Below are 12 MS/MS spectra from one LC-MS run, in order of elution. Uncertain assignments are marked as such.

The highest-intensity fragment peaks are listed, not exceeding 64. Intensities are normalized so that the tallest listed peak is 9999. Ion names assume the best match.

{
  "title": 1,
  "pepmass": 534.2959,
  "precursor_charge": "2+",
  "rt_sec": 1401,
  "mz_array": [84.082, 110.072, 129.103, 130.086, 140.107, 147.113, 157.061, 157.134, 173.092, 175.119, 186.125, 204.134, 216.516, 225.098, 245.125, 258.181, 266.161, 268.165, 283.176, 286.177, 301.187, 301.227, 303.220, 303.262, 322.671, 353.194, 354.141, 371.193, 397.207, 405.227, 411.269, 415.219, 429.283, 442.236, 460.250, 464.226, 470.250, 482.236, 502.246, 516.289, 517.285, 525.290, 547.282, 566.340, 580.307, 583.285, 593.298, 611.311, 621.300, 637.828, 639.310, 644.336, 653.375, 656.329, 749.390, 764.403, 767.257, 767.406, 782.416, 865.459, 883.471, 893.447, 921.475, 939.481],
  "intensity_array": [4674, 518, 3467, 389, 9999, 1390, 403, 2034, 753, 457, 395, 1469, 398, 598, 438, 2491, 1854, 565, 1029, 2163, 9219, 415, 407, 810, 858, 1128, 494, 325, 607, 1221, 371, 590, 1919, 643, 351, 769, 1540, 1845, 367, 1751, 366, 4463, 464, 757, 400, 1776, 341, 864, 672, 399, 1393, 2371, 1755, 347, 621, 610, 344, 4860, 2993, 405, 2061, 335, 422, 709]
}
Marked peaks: y1 +K = 147.113, y2 +G = 204.134, y3 +P = 301.187, y4 +K = 429.283, y5 +H = 566.340, y6 +S = 653.375, y7 +E = 782.416, y8 +T = 883.471, y8^2 = 442.236, b2 +K[Propionyl]T = 286.177, b3 +E = 415.219, b4 +S = 502.246, b5 +H = 639.310, b6 +K = 767.406, b8 +PG = 921.475, y1-H2O = 129.103, y1-NH3 = 130.086, y2-H2O = 186.125, y3-H2O = 283.176, y4-H2O = 411.269, y7-H2O = 764.403, y8-H2O = 865.459, b2-H2O = 268.165, b3-H2O = 397.207, b5-H2O = 621.300, b6-H2O = 749.390, a1 = 157.134, a2 = 258.181, a5 = 611.311, prec-H2O^2 = 525.290, int SH = 225.098, int HK = 266.161, int SHK = 353.194, int ESH = 354.141, int ESHK = 482.236, K-NH3 immonium = 84.082, H immonium = 110.072
Best hit: K[Propionyl]TESHKPGK - leaning, 75% or [Propionyl]-KTESHKPGK - doubtful, 15%

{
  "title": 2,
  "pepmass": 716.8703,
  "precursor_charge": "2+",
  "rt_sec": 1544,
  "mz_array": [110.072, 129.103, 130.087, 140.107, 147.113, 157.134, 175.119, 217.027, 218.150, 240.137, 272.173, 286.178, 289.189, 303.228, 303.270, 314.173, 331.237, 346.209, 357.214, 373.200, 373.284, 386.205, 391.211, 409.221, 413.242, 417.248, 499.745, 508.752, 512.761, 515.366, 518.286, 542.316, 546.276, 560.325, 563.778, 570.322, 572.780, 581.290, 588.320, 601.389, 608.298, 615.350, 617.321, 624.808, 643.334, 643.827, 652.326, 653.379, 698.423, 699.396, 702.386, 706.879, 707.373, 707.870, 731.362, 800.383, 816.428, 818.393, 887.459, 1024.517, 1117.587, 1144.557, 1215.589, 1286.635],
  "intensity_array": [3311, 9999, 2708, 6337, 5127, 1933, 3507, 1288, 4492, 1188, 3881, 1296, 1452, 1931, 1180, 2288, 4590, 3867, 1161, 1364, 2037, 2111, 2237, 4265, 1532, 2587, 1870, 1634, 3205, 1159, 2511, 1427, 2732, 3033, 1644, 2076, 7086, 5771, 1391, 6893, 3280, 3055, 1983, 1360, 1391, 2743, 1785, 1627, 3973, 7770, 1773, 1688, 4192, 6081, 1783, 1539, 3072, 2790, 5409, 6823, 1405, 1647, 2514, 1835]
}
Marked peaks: y1 +K = 147.113, y2 +A = 218.150, y3 +A = 289.189, y4 +G = 346.209, y5 +A = 417.248, y6 +T = 518.286, y7 +P = 615.350, y8 +S = 702.386, y9 +N = 816.428, y10 +A = 887.459, y11 +H = 1024.517, y11^2 = 512.761, y12^2 +H = 581.290, y13^2 +S = 624.808, b3 +K[Propionyl]SH = 409.221, b4 +H = 546.276, b5 +A = 617.321, b6 +N = 731.362, b7 +S = 818.393, b9^2 +PT = 508.752, b11 +AG = 1144.557, b11^2 = 572.780, b12 +A = 1215.589, b12^2 = 608.298, b13 +A = 1286.635, b13^2 = 643.827, y1-H2O = 129.103, y1-NH3 = 130.087, b3-H2O = 391.211, b7-H2O = 800.383, b9-H2O^2 = 499.745, b11-H2O^2 = 563.778, a1 = 157.134, prec-H2O^2 = 707.870, H immonium = 110.072
Best hit: K[Propionyl]SHHANSPTAGAAK - leaning, 80% or [Propionyl]-KSHHANSPTAGAAK - doubtful, 5%

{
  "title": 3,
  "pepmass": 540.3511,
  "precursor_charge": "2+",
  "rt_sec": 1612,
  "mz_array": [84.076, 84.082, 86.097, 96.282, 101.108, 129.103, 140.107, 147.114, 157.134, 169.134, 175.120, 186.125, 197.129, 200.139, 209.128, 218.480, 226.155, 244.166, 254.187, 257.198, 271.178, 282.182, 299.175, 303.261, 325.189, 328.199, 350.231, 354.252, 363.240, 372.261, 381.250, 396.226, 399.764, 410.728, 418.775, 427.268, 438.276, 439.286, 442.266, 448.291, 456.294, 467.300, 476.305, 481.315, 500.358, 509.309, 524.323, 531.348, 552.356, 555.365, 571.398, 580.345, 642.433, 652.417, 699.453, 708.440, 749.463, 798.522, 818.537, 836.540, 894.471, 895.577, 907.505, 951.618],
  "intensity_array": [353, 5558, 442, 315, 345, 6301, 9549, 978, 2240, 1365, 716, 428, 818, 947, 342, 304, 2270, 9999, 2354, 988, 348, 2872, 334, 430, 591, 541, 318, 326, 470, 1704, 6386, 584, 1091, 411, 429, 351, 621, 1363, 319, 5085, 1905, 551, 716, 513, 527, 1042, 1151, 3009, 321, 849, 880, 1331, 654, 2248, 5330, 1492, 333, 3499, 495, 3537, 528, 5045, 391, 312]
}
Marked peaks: y1 +K = 147.114, y2 +P = 244.166, y3 +K = 372.261, y4 +K = 500.358, y5 +A = 571.398, y6 +A = 642.433, y7 +G = 699.453, y7^2 = 350.231, y8 +V = 798.522, y8^2 = 399.764, y9 +P = 895.577, y9^2 = 448.291, b2 +K[Propionyl]P = 282.182, b3 +V = 381.250, b4 +G = 438.276, b5 +A = 509.309, b6 +A = 580.345, b7 +K = 708.440, b8 +K = 836.540, b8^2 = 418.775, b9^2 +P = 467.300, y1-H2O = 129.103, y2-H2O = 226.155, y3-H2O = 354.252, b3-H2O = 363.240, b8-H2O = 818.537, a1 = 157.134, a2 = 254.187, a5 = 481.315, a6 = 552.356, prec-H2O^2 = 531.348, int PV-CO = 169.134, int PV = 197.129, int AK = 200.139, int KK = 257.198, int AAK = 271.178, int VGAA = 299.175, int PVGA = 325.189, int GAAK = 328.199, int PVGAA = 396.226, int PVGAAK = 524.323, K-NH3 immonium = 84.082, K immonium = 101.108
Best hit: K[Propionyl]PVGAAKKPK - leaning, 80% or [Propionyl]-KPVGAAKKPK - doubtful, 10%

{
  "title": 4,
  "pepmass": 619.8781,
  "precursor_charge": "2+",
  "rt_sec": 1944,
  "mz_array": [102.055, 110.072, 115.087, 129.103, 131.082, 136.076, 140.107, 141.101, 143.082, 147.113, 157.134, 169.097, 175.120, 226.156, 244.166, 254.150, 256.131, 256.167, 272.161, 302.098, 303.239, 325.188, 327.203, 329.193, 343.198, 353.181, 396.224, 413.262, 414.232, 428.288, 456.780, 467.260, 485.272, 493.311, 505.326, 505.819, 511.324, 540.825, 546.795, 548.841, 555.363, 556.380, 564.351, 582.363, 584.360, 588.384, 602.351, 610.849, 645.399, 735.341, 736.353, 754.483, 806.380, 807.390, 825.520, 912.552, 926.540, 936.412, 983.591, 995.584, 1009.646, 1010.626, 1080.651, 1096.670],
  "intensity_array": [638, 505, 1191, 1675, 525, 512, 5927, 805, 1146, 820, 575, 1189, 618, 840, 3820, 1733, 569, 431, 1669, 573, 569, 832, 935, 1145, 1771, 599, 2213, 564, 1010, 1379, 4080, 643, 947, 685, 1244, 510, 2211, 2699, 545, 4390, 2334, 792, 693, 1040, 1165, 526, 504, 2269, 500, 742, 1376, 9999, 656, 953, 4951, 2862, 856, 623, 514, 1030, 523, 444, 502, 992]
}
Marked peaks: y1 +K = 147.113, y2 +P = 244.166, y3 +K[Propionyl] = 428.288, y4 +K = 556.380, y6 +PT = 754.483, y7 +A = 825.520, y7^2 = 413.262, y8 +K[Propionyl] = 1009.646, y8^2 = 505.326, y9 +S = 1096.670, y9^2 = 548.841, y10^2 +A = 584.360, b2 +AA = 143.082, b4 +SK[Propionyl] = 414.232, b5 +A = 485.272, b9 = 995.584, y1-H2O = 129.103, y2-H2O = 226.156, b4-H2O = 396.224, b5-H2O = 467.260, a2 = 115.087, int AP-CO = 141.101, int AP = 169.097, int SK[Propionyl]-H2O = 254.150, int K[Propionyl]A = 256.167, int SK[Propionyl] = 272.161, int ASK[Propionyl]-H2O = 325.188, int PTK = 327.203, int ASK[Propionyl] = 343.198, int PTKK[Propionyl] = 511.324
Best hit: AASK[Propionyl]APTKK[Propionyl]PK - fairly confident, 90%
Matched intensity: 58% | Residues the ladder does not order: P6-T7

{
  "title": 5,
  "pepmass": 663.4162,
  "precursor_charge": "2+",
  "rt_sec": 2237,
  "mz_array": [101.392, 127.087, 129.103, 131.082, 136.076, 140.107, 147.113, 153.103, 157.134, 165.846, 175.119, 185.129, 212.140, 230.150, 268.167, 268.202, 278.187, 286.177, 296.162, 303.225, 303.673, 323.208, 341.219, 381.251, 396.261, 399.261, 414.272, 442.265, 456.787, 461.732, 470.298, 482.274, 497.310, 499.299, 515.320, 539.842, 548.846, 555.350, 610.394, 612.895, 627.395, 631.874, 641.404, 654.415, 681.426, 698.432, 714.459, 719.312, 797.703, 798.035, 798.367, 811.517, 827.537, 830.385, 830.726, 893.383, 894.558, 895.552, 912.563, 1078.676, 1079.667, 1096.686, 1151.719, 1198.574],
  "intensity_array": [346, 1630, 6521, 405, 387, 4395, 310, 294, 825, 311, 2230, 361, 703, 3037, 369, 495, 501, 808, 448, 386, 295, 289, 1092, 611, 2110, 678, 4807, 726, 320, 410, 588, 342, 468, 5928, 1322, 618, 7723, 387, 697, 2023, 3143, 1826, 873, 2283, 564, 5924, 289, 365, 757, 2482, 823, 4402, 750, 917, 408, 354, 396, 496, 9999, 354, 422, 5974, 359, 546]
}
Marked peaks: y1 +R = 175.119, y4 +PNI = 499.299, y5 +K = 627.395, y6 +A = 698.432, y7 +L = 811.517, y8 +T = 912.563, y8^2 = 456.787, y9 +K[Propionyl] = 1096.686, y9^2 = 548.846, y10^2 +K = 612.895, b2 +TK = 230.150, b3 +K[Propionyl] = 414.272, b4 +T = 515.320, b7 +LAK = 827.537, b10 +PNI = 1151.719, y4-NH3 = 482.274, y8-H2O = 894.558, y9-H2O = 1078.676, y9-NH3 = 1079.667, y9-H2O^2 = 539.842, b2-H2O = 212.140, b3-H2O = 396.261, b4-H2O = 497.310, b5-H2O = 610.394, b6-H2O = 681.426, b6-H2O^2 = 341.219, prec-H2O^2 = 654.415, int LA-CO = 157.134, int LA = 185.129, int K[Propionyl]T-H2O = 268.167, int K[Propionyl]T = 286.177, int K[Propionyl]TL-H2O = 381.251, int K[Propionyl]TL = 399.261, int K[Propionyl]TLA = 470.298
Best hit: TKK[Propionyl]TLAKPNIR - fairly confident, 90%
Matched intensity: 72% | Residues the ladder does not order: P8-I10

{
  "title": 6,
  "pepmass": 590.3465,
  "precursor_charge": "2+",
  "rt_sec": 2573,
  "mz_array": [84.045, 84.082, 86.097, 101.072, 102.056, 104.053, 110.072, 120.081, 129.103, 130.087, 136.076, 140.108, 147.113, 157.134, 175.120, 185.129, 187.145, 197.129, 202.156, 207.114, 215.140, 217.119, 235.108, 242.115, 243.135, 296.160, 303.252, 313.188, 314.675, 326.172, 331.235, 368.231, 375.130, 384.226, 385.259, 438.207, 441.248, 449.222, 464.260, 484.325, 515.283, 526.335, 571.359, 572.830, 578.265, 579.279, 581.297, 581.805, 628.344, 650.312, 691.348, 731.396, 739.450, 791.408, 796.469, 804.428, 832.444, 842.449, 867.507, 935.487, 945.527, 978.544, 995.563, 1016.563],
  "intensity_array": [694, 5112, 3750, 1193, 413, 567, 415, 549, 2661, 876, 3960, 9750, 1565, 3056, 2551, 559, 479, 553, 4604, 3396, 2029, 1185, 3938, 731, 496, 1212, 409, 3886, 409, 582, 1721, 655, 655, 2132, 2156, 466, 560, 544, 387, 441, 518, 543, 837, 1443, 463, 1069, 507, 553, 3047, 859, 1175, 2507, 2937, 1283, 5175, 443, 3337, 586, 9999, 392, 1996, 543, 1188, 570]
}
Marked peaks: y1 +R = 175.120, y3 +PL = 385.259, y4 +V = 484.325, y5 +S = 571.359, y7 +PA = 739.450, y8 +G = 796.469, y9 +A = 867.507, y10 +Q = 995.563, b2 +K[Propionyl]Q = 313.188, b3 +A = 384.226, b4 +G = 441.248, y3-NH3 = 368.231, y10-NH3 = 978.544, b2-NH3 = 296.160, a1 = 157.134, Q-NH3 immonium = 84.045, L/I immonium = 86.097, Q immonium = 101.072
Best hit: K[Propionyl]QAGPASVPLR - fairly confident, 90%
Matched intensity: 38% | Residues the ladder does not order: P5-A6, P9-L10

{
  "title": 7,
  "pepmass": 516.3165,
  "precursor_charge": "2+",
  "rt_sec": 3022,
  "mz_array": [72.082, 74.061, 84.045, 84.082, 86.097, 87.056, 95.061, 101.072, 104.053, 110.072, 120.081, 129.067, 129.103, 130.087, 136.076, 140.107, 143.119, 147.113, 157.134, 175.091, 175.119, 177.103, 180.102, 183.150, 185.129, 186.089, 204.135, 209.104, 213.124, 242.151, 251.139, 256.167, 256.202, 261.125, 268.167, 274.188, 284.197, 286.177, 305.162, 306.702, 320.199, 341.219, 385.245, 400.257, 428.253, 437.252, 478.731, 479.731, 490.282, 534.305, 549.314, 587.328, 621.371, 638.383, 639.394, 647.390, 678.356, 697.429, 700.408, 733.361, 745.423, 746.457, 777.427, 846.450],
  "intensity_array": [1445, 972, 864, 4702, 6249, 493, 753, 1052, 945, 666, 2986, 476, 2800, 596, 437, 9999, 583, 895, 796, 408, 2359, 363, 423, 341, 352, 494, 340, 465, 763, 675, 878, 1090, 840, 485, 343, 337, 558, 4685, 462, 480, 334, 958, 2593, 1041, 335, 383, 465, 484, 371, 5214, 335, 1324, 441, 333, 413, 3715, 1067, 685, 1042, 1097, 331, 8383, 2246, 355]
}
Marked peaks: y1 +R = 175.119, y2 +V = 274.188, y3 +Y = 437.252, y4 +P = 534.305, y5 +I = 647.390, y6 +V = 746.457, b2 +TK[Propionyl] = 286.177, b3 +V = 385.245, b2-H2O = 268.167, a1 = 74.061, int K[Propionyl]V-CO = 256.202, int PY = 261.125, int K[Propionyl]V = 284.197, V immonium = 72.082, L/I immonium = 86.097, Y immonium = 136.076
Best hit: TK[Propionyl]VIPYVR - fairly confident, 90%
Matched intensity: 44% | Residues the ladder does not order: T1-K2

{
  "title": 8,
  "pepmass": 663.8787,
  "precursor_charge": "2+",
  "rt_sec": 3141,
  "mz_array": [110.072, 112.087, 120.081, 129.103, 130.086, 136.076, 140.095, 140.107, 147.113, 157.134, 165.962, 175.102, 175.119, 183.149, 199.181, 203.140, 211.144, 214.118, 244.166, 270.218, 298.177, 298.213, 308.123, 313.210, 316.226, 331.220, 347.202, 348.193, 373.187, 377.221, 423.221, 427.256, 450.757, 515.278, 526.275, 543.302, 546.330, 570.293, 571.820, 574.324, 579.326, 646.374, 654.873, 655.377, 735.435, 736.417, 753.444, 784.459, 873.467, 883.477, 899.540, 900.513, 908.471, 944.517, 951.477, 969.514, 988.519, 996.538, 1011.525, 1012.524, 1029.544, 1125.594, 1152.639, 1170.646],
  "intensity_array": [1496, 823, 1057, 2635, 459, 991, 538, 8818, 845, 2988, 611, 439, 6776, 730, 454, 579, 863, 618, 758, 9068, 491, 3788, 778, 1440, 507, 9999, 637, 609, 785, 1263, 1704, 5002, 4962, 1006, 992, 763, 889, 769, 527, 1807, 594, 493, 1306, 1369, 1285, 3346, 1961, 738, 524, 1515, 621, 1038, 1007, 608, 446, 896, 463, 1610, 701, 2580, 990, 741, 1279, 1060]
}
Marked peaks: y1 +R = 175.119, y2 +R = 331.220, y4 +PD = 543.302, y6 +PL = 753.444, y6^2 = 377.221, y7 +F = 900.513, y7^2 = 450.757, y8 +E = 1029.544, y8^2 = 515.278, y9^2 +I = 571.820, b2 +K[Propionyl]I = 298.213, b3 +E = 427.256, b4 +F = 574.324, b6 +PL = 784.459, b8 +PD = 996.538, b9 +R = 1152.639, y2-H2O = 313.210, y4-NH3 = 526.275, y6-H2O = 735.435, y6-NH3 = 736.417, y7-NH3 = 883.477, y8-NH3 = 1012.524, y9-NH3 = 1125.594, a1 = 157.134, a2 = 270.218, a4 = 546.330, prec-H2O^2 = 654.873, int PL-CO = 183.149, int PL = 211.144, int PLPDR = 579.326, R-NH3 immonium = 112.087, F immonium = 120.081, prec-H2O^2 13C = 655.377
Best hit: K[Propionyl]IEFPLPDRR - fairly confident, 90%
Matched intensity: 70% | Residues the ladder does not order: P5-L6, P7-D8

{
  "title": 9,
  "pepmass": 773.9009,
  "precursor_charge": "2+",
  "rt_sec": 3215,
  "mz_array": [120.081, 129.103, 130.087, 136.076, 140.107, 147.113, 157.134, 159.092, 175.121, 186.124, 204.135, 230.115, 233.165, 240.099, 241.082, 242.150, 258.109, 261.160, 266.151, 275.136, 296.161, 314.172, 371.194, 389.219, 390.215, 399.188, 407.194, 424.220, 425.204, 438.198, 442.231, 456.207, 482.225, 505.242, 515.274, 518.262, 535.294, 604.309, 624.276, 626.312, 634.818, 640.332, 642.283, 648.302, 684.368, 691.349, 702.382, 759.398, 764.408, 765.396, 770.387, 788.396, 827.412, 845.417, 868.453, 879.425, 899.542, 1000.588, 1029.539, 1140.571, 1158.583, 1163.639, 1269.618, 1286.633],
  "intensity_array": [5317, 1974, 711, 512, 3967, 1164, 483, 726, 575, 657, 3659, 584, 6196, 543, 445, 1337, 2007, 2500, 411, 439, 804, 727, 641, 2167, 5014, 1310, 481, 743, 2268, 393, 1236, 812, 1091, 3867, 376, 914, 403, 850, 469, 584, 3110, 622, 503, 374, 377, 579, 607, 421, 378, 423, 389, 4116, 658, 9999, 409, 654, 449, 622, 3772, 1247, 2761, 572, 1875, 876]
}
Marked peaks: y1 +K = 147.113, y2 +G = 204.135, y3 +W = 390.215, y4 +D = 505.242, y5 +V = 604.309, y6 +S = 691.349, y7 +P = 788.396, y8 +G = 845.417, y9 +K[Propionyl] = 1029.539, y9^2 = 515.274, y10 +E = 1158.583, y11 +Q = 1286.633, b2 +FL = 261.160, b3 +Q = 389.219, b4 +E = 518.262, b5 +K[Propionyl] = 702.382, b6 +G = 759.398, y1-H2O = 129.103, y1-NH3 = 130.087, y2-H2O = 186.124, y7-H2O = 770.387, y8-H2O = 827.412, y11-NH3 = 1269.618, y11-H2O^2 = 634.818, b5-H2O = 684.368, a2 = 233.165, int QE-CO = 230.115, int QE-H2O = 240.099, int LQ = 242.150, int QE = 258.109, int EK[Propionyl]-H2O = 296.161, int EK[Propionyl] = 314.172, int LQE = 371.194, int PSVD = 399.188, int QEK[Propionyl]-H2O = 424.220, int QEK[Propionyl] = 442.231, F immonium = 120.081, W immonium = 159.092
Best hit: FLQEK[Propionyl]GPSVDWGK - fairly confident, 90%
Matched intensity: 79% | Residues the ladder does not order: F1-L2

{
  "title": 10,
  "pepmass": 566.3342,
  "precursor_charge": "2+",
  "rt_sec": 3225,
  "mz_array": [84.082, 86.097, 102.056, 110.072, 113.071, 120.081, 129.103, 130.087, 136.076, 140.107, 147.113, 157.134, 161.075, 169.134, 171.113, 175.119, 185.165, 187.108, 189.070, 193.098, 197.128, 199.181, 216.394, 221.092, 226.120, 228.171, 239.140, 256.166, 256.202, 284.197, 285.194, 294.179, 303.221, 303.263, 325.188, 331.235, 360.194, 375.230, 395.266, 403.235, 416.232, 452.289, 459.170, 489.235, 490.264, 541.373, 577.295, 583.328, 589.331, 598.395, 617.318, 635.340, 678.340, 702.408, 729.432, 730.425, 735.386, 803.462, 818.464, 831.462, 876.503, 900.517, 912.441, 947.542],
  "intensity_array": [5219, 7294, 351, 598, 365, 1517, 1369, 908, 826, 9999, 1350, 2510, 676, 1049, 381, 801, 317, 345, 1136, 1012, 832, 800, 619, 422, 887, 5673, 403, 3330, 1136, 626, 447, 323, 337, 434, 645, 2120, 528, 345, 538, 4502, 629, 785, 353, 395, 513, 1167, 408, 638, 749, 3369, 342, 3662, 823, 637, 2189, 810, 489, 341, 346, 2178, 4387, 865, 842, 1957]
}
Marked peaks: y1 +K = 147.113, y2 +K[Propionyl] = 331.235, y4 +PL = 541.373, y5 +G = 598.395, y6 +M = 729.432, y7 +F = 876.503, y8 +A = 947.542, b2 +K[Propionyl]A = 256.166, b3 +F = 403.235, y1-H2O = 129.103, y1-NH3 = 130.087, b2-NH3 = 239.140, a1 = 157.134, a2 = 228.171, int MG-CO = 161.075, int MG = 189.070, int PLK[Propionyl] = 395.266, int GPLK[Propionyl] = 452.289, K-NH3 immonium = 84.082, L/I immonium = 86.097, F immonium = 120.081
Best hit: K[Propionyl]AFMGPLK[Propionyl]K - fairly confident, 90%
Matched intensity: 57% | Residues the ladder does not order: P6-L7

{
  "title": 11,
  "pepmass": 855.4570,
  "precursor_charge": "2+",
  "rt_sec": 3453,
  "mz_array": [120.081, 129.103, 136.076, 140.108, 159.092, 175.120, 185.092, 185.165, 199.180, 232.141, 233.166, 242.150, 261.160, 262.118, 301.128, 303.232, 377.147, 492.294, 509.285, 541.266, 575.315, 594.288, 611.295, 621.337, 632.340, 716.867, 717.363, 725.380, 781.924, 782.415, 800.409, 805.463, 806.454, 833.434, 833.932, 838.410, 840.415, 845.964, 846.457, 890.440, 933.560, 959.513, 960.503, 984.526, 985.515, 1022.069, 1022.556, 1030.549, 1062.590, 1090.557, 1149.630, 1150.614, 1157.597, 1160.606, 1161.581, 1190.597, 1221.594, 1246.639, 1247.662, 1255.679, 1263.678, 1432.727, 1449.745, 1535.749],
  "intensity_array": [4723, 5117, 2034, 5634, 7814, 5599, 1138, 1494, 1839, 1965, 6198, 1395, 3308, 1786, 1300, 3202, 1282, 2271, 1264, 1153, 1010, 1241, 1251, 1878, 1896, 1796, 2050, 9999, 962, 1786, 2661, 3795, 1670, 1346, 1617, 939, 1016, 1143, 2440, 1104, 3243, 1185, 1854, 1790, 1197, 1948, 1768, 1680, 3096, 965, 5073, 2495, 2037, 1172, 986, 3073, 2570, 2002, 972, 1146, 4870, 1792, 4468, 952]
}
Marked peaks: y1 +R = 175.120, y2 +G = 232.141, y4 +FL = 492.294, y5 +E = 621.337, y6 +K[Propionyl] = 805.463, y7 +K = 933.560, y8 +E = 1062.590, y9 +S = 1149.630, y9^2 = 575.315, y10 +N = 1263.678, y10^2 = 632.340, y11 +W = 1449.745, y11^2 = 725.380, y12^2 +I = 781.924, b2 +FI = 261.160, y10-NH3 = 1246.639, y11-NH3 = 1432.727, y11-NH3^2 = 716.867, a2 = 233.166, prec-H2O^2 = 846.457, int WN = 301.128, F immonium = 120.081, W immonium = 159.092, y11-NH3^2 13C = 717.363
Best hit: FIWNSEKK[Propionyl]EFLGR - fairly confident, 85%
Matched intensity: 54% | Residues the ladder does not order: F10-L11

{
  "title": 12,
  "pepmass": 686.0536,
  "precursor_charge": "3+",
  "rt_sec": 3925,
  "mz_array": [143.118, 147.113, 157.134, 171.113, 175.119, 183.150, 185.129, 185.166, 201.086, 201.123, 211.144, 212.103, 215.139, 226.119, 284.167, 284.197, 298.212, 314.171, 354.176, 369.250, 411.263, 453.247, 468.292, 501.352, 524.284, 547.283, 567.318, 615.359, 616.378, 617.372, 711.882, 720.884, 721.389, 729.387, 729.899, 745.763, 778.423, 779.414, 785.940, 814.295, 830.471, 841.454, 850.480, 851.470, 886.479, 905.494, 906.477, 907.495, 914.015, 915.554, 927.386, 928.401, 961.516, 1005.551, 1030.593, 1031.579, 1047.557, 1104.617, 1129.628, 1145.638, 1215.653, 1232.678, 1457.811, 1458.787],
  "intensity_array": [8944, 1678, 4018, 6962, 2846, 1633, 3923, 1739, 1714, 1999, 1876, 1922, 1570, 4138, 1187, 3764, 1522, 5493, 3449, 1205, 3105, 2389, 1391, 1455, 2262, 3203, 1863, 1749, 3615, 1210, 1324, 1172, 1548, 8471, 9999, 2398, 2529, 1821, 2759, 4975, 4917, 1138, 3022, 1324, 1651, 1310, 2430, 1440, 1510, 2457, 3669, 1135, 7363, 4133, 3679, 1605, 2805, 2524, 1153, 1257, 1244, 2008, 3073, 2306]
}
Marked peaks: y1 +K = 147.113, y3 +K[Propionyl]H = 468.292, y4 +F = 615.359, y5 +Y = 778.423, y6 +Q = 906.477, y7 +V = 1005.551, y8 +V = 1104.617, y9 +Q = 1232.678, y12^2 +LPQ = 785.940, b2 +AV = 171.113, b3 +L = 284.197, y9-NH3 = 1215.653, y11-NH3^2 = 720.884, y13-H2O^2 = 841.454, b10-H2O = 1031.579, a2 = 143.118, int LAE = 314.171, int PQQ = 354.176, int PQQV = 453.247, y11-NH3^2 13C = 721.389
Best hit: AVLAELPQQVVQYFK[Propionyl]HK isolated at M+2 - fairly confident, 90%
Matched intensity: 33% | Residues the ladder does not order: A1-V2, A4-E5, L6-Q8, K15-H16

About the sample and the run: The biological material was derived from Homo sapiens. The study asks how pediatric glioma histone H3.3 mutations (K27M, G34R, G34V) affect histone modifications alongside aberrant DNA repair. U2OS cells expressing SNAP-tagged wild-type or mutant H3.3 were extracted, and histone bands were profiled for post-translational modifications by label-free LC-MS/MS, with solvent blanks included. Experimental condition: strain: U2OS; material: cells (histone gel bands from total extract). The enzyme used for digestion was trypsin. MS2 spectra: HCD, acquired on Q Exactive HF.